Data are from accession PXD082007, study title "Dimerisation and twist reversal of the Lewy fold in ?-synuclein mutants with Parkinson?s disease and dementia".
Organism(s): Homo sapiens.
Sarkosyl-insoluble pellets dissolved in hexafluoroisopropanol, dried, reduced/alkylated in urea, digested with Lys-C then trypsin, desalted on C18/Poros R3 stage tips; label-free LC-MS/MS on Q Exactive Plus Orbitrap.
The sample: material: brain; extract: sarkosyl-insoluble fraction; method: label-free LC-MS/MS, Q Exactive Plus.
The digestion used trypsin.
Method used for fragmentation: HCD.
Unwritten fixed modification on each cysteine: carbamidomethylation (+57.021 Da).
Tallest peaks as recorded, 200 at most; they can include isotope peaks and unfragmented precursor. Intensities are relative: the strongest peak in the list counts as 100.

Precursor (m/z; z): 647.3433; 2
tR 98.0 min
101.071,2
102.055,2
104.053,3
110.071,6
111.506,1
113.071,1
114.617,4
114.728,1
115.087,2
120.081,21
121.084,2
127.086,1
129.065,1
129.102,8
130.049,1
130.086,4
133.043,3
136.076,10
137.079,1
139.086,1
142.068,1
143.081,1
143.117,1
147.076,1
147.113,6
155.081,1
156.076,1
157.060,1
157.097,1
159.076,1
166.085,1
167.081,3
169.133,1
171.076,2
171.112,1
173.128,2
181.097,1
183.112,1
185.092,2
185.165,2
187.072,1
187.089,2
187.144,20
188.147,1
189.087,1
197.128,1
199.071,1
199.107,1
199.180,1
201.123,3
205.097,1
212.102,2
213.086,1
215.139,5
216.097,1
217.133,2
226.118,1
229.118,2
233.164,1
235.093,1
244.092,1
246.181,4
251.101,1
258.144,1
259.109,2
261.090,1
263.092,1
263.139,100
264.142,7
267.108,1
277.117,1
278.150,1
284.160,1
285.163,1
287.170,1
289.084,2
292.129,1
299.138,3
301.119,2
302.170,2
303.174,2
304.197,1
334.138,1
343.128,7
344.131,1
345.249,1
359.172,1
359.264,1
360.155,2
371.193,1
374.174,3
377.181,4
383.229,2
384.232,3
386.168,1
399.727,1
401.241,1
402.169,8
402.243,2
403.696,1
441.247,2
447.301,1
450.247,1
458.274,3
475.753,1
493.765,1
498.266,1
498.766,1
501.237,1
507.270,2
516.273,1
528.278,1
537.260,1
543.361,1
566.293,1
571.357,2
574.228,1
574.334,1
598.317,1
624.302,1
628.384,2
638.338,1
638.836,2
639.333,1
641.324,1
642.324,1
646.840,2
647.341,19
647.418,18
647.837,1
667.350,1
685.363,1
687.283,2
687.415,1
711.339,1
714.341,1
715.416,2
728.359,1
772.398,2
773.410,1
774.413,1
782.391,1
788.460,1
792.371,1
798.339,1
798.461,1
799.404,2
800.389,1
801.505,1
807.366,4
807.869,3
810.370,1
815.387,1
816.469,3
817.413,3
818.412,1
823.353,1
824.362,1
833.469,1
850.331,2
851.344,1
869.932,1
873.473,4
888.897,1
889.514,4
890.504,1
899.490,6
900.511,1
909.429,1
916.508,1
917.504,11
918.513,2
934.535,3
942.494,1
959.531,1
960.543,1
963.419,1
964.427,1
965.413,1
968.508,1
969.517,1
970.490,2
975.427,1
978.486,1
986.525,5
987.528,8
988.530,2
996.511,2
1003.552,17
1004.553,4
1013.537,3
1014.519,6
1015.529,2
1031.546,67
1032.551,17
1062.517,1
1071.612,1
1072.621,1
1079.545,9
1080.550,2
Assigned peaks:
166.085  y1 +F
263.139  y2 +P
377.181  y3 +N
1079.545  y10
215.139  b2 +TI
302.170  b3 +S
458.274  b4 +R
571.357  b5 +I
628.384  b6 +G
715.416  b7 +S
816.469  b8 +T
917.504  b9 +T
1031.546  b10 +N
516.273  b10++
359.172  y3-H2O
360.155  y3-NH3
1062.517  y10-NH3
197.128  b2-H2O
284.160  b3-H2O
441.247  b4-NH3
399.727  b8-H2O++
899.490  b9-H2O
450.247  b9-H2O++
1013.537  b10-H2O
1014.519  b10-NH3
507.270  b10-H2O++
187.144  a2
543.361  a5
687.415  a7
788.460  a8
889.514  a9
1003.552  a10
638.338  precursor-H2O++
638.836  precursor-NH3++
647.341  precursor++
143.117  internal IG-CO
171.076  internal ST-H2O
171.112  internal IG
173.128  internal IS-CO
183.112  internal IS-H2O
189.087  internal ST
201.123  internal IS
212.102  internal NP
216.097  internal TN
258.144  internal IGS
120.081  immonium F
121.084  immonium F 13C
188.147  a2 13C
264.142  y2 13C
639.333  precursor-NH3++ 13C
647.837  precursor++ 13C
918.513  b9 13C
1004.553  a10 13C
1015.529  b10-NH3 13C
1032.551  b10 13C
1080.550  y10 13C
Candidate: TISRIGSTTNPF
Estimated confidence: near certain
Monoisotopic mass: 1292.6725 Da
Error: -0.3 ppm
Bonds covered: 10 of 11
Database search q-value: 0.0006
Cleavage: one end was not made by the enzyme